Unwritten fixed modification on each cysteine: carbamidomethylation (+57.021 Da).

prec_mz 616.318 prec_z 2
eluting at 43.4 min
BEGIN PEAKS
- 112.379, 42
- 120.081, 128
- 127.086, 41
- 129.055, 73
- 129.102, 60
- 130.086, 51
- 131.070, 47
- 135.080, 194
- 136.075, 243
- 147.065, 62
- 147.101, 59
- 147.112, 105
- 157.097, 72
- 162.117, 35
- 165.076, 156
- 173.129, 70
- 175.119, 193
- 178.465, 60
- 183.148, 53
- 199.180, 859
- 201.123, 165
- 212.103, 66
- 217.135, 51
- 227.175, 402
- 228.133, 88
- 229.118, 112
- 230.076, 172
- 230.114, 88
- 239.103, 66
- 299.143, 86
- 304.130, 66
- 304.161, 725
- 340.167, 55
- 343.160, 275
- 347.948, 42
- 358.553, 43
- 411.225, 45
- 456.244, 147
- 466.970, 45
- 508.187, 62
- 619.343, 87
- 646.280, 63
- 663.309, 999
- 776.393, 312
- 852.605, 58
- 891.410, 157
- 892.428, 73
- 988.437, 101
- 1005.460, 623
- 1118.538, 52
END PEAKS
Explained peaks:
  175.12 y1+ +R
  304.16 y2+ +E
  663.31 y5+ +PFD
  776.39 y6+ +L
  891.41 y7+ +D
  1005.46 y8+ +N
  1118.54 y9+ +L
  227.18 b2+ +LL
  456.24 b4+ +ND
  646.28 y5-NH3+
  988.44 y8-NH3+
  199.18 a2+
  201.12 DL-CO internal
  228.13 LN internal
  229.12 DL internal
  230.08 ND internal
  343.16 LND internal
  120.08 imm(F)
Assignment: LLNDLPFDER
Posterior probability: 0.99
Mods: none
Molecular formula: C55H86N14O18
Monoisotopic mass: 1230.6245 Da
Backbone bonds with an ion: 7 of 9
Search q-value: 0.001
Observed mass: 1230.621 Da

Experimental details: The digest was prepared with trypsin. Acquisition: HCD on Q Exactive HF.